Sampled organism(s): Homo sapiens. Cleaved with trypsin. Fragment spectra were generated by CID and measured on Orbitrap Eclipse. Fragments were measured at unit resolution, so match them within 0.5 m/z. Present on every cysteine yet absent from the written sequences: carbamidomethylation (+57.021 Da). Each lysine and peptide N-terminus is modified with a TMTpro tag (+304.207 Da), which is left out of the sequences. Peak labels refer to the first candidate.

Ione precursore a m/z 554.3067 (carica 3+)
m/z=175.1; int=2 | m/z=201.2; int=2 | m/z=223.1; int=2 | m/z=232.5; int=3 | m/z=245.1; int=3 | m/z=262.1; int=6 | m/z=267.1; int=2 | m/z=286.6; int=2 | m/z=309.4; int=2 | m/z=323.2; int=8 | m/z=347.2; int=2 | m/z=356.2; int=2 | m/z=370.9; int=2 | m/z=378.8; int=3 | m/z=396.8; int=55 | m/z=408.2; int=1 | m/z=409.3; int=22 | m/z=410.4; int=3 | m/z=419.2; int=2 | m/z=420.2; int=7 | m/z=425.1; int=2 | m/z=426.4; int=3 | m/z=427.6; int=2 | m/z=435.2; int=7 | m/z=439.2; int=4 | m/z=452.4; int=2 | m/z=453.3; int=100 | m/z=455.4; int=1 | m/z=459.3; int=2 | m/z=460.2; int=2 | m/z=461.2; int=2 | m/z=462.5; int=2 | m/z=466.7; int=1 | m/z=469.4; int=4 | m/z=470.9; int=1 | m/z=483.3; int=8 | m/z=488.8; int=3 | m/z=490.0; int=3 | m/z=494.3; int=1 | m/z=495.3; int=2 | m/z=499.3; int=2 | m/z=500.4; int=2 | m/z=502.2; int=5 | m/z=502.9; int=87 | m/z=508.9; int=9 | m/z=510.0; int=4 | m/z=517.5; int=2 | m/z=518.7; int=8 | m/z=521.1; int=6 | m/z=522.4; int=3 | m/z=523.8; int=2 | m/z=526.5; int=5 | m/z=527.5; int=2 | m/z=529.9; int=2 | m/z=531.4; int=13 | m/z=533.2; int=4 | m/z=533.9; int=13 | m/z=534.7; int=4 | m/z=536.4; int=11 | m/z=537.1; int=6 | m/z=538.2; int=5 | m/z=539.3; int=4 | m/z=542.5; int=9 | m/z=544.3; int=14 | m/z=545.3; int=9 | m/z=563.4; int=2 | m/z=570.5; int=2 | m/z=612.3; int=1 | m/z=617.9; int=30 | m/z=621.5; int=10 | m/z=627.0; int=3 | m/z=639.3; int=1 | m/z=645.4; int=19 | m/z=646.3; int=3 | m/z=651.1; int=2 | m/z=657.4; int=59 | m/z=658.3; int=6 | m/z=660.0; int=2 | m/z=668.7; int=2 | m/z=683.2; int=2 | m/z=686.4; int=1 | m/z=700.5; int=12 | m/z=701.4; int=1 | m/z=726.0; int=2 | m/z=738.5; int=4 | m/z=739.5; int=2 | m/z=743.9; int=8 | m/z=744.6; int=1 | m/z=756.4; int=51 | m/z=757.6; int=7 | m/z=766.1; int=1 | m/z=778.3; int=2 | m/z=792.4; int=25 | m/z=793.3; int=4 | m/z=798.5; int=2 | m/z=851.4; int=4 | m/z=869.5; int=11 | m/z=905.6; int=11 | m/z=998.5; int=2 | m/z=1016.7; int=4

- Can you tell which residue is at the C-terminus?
  It is arginine (R).

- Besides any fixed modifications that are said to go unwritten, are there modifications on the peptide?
  No modification to report.

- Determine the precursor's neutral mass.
  1659.898 Da [(m/z − 1.00728) × 3].

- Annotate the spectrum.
  175.1 y1; 262.1 y2; 409.3 y3; 657.4 y5; 756.4 y6; 378.8 y6 2+; 869.5 y7; 1016.7 y8; 508.9 y8 2+; 621.5 y10 2+; 420.2 b1; 645.4 b3; 792.4 b4; 396.8 b4 2+; 905.6 b5; 453.3 b5 2+; 502.9 b6 2+; 627.0 b8 2+; 700.5 b9 2+; 743.9 b10 2+; 499.3 b2-H2O; 544.3 b7-H2O 2+; 617.9 b8-H2O 2+; 410.4 y3 iso1; 646.3 b3 iso1; 658.3 y5 iso1; 757.6 y6 iso1; 793.3 b4 iso1

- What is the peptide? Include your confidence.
  DPQFLVTFFSR
Confidence in the match: almost certain
Competing matches: n/a